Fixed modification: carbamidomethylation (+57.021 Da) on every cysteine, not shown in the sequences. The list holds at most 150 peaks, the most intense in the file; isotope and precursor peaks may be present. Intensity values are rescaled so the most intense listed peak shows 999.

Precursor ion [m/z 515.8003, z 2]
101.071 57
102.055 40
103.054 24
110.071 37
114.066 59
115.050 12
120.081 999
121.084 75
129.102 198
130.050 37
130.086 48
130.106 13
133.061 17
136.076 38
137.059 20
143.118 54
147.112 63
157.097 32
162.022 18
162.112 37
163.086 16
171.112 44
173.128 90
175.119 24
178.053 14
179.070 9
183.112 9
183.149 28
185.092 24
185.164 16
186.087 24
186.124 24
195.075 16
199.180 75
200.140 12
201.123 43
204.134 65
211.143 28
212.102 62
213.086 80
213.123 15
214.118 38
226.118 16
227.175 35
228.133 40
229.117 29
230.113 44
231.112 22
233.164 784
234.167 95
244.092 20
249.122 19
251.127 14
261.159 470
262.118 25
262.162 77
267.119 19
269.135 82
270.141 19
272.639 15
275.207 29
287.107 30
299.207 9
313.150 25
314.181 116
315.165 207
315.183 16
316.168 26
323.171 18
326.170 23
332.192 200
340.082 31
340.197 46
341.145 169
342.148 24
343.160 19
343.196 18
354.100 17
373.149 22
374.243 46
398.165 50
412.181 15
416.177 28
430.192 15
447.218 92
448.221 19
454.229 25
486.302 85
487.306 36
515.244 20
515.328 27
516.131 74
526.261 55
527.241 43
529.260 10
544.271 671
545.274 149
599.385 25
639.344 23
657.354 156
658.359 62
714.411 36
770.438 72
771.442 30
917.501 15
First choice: LFILPDQGK
Match confidence: 99%
Chemical formula: C49H79N11O13
Error: +0.2 ppm
Explained intensity: 76%
Peptide ends: one end was not made by the enzyme
Residues whose order the peaks leave open: none
Labelled peaks: 101.07 [imm. Q], 120.08 [imm. F], 121.08 [imm. F iso1], 129.10 [y1-H2O], 130.09 [y1-NH3], 130.11 [y1-H2O iso1], 147.11 [y1], 183.15 [LP-CO internal], 185.09 [PD-CO internal], 186.09 [QG internal], 186.12 [y2-H2O], 199.18 [IL-CO internal], 204.13 [y2], 211.14 [LP internal], 213.09 [PD internal], 227.18 [IL internal], 233.16 [a2], 234.17 [a2 iso1], 244.09 [DQ internal], 261.16 [b2], 262.16 [b2 iso1], 272.64 [y5++], 314.18 [y3-H2O], 315.17 [y3-NH3], 315.18 [y3-H2O iso1], 316.17 [y3-NH3 iso1], 326.17 [LPD internal], 332.19 [y3], 341.15 [PDQ internal], 342.15 [PDQ internal iso1], 374.24 [b3], 398.17 [PDQG internal], 430.19 [y4-NH3], 447.22 [y4], 448.22 [y4 iso1], 454.23 [LPDQ internal], 526.26 [y5-H2O], 527.24 [y5-NH3], 544.27 [y5], 545.27 [y5 iso1], 639.34 [y6-H2O], 657.35 [y6], 658.36 [y6 iso1], 770.44 [y7], 771.44 [y7 iso1], 917.50 [y8]

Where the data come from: The sample comes from Rattus norvegicus. The sample: method: nanoLC-MS/MS, data-dependent acquisition, label-free. The digest was prepared with trypsin.